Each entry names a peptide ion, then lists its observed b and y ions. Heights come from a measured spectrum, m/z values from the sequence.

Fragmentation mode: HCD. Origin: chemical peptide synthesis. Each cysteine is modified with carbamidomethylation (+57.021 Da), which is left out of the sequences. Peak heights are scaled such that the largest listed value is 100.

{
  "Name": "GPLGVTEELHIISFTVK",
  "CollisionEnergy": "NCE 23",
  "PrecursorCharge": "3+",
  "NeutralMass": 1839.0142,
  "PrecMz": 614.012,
  "m_z": [147.113, 155.081, 268.166, 325.187, 424.255, 472.782, 517.269, 529.324, 573.811, 581.329, 593.845, 658.366, 694.413, 708.890, 758.424, 786.935, 807.497, 843.477, 944.556],
  "i": [3, 27, 19, 7, 13, 3, 6, 5, 2, 3, 3, 7, 5, 52, 19, 100, 4, 42, 2],
  "ion": ["y1+", "b2+", "b3+", "b4+", "b5+", "y8++", "b10++", "y9++", "b11++", "y5+", "y10++", "y11++", "y6+", "y12++", "y13++", "y14++", "y7+", "y15++", "y8+"]
}

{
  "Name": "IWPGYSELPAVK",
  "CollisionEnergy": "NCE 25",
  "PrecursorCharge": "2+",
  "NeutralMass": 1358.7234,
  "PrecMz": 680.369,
  "m_z": [147.113, 300.171, 414.271, 527.355, 530.787, 623.827, 743.430, 906.493, 963.515, 1060.567],
  "i": [1, 24, 5, 1, 100, 5, 4, 2, 4, 48],
  "ion": ["y1+", "b2+", "y4+", "y5+", "y10++", "y11++", "y7+", "y8+", "y9+", "y10+"]
}

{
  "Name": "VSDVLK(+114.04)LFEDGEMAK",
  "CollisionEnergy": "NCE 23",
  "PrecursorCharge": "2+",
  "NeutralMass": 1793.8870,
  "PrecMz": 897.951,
  "m_z": [147.113, 218.150, 302.135, 349.190, 401.203, 514.287, 535.254, 650.281, 697.853, 747.387, 756.425, 779.324, 804.901, 848.417, 869.509, 926.392, 1016.578, 1039.476, 1145.620, 1260.647, 1281.614, 1394.698, 1577.752],
  "i": [11, 10, 17, 14, 13, 26, 20, 25, 23, 11, 63, 36, 33, 20, 47, 78, 24, 100, 21, 14, 51, 26, 12],
  "ion": ["y1+", "y2+", "b3+", "y3+", "b4+", "b5+", "y5+", "y6+", "y11++", "y12++", "b6+", "y7+", "y13++", "y14++", "b7+", "y8+", "b8+", "y9+", "b9+", "b10+", "y10+", "y11+", "b13+"]
}

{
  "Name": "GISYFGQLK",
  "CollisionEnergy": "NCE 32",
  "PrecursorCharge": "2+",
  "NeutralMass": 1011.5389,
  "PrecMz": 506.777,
  "m_z": [147.113, 171.113, 258.145, 260.197, 378.208, 388.255, 445.277, 592.345, 755.409, 842.441],
  "i": [8, 38, 10, 11, 2, 4, 32, 70, 24, 100],
  "ion": ["y1+", "b2+", "b3+", "y2+", "y6++", "y3+", "y4+", "y5+", "y6+", "y7+"]
}

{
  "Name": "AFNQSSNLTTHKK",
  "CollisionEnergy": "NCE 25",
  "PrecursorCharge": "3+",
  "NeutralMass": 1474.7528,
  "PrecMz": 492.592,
  "m_z": [147.113, 219.113, 275.208, 333.156, 464.764, 508.280, 513.314, 572.309, 614.362, 629.331, 702.865, 727.446, 928.521, 1015.553],
  "i": [1, 15, 1, 1, 3, 16, 2, 12, 3, 100, 8, 1, 2, 4],
  "ion": ["y1+", "b2+", "y2+", "b3+", "y8++", "y9++", "y4+", "y10++", "y5+", "y11++", "y12++", "y6+", "y8+", "y9+"]
}

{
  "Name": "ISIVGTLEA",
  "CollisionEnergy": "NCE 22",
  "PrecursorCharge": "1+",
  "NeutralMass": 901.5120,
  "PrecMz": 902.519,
  "m_z": [219.098, 314.207, 332.182, 413.276, 433.229, 470.297, 490.251, 571.345, 589.319, 684.429, 702.403, 789.435, 813.472],
  "i": [7, 14, 5, 32, 10, 10, 51, 58, 83, 95, 22, 3, 100],
  "ion": ["y2+", "b3+", "y3+", "b4+", "y4+", "b5+", "y5+", "b6+", "y6+", "b7+", "y7+", "y8+", "b8+"]
}